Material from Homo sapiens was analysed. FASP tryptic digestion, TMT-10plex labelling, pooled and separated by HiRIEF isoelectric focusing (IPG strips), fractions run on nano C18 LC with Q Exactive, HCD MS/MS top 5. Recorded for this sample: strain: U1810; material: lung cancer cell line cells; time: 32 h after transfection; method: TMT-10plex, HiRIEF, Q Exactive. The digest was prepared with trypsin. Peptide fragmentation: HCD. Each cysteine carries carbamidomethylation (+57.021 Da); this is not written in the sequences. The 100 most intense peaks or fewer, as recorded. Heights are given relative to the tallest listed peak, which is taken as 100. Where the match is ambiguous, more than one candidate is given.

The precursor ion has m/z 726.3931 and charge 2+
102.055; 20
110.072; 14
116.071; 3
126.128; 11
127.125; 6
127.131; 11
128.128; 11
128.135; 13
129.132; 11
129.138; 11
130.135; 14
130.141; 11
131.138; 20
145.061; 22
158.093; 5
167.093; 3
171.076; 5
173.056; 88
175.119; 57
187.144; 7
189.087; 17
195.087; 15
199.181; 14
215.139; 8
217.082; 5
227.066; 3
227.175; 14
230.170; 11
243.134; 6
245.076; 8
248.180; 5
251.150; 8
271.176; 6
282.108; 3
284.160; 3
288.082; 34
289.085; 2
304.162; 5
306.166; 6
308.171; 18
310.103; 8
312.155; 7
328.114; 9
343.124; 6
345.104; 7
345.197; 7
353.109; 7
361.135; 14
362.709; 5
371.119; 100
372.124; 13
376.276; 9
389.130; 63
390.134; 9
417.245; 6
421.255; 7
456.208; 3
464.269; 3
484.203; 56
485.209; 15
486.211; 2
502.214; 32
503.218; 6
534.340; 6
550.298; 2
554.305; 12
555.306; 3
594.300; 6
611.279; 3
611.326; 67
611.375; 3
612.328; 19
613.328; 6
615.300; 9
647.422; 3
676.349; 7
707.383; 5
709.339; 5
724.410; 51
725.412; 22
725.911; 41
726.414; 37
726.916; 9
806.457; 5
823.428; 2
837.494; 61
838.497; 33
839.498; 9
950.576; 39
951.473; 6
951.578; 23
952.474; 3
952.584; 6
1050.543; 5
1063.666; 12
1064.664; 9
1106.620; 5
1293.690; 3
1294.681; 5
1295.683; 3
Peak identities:
* 175.119 = y1
* 304.162 = y2
* 417.245 = y3
* 554.305 = y4
* 611.326 = y5
* 724.410 = y6
* 362.709 = y6(2+)
* 837.494 = y7
* 950.576 = y8
* 1063.666 = y9
* 173.056 = b1
* 288.082 = b2
* 389.130 = b3
* 502.214 = b4
* 615.300 = b5
* 158.093 = y1-NH3
* 594.300 = y5-NH3
* 707.383 = y6-NH3
* 371.119 = b3-H2O
* 484.203 = b4-H2O
* 145.061 = a1
* 361.135 = a3
* 167.093 = int. GH-CO
* 187.144 = int. TL-CO
* 189.087 = int. DT-CO
* 195.087 = int. GH
* 199.181 = int. LL-CO
* 215.139 = int. TL
* 217.082 = int. DT
* 227.175 = int. LL
* 243.134 = int. LE
* 251.150 = int. HL
* 308.171 = int. IGH
* 421.255 = int. LIGH
* 102.055 = imm. E
* 110.072 = imm. H
* 289.085 = b2 isotope
* 372.124 = b3-H2O isotope
* 390.134 = b3 isotope
* 485.209 = b4-H2O isotope
* 486.211 = b4-H2O 2nd isotope
* 503.218 = b4 isotope
* 555.306 = y4 isotope
* 612.328 = y5 isotope
* 613.328 = y5 2nd isotope
* 725.412 = y6 isotope
* 838.497 = y7 isotope
* 839.498 = y7 2nd isotope
* 951.578 = y8 isotope
* 952.584 = y8 2nd isotope
* 1064.664 = y9 isotope
First choice: [+43.0058]-EDTLLLIGHLER
Conf.: 99%
Precursor error: -4.4 ppm | Matched intensity: 74% | Source protein: Nuclear pore complex protein Nup205 (NUP205, Q92621) | Residues: 244-255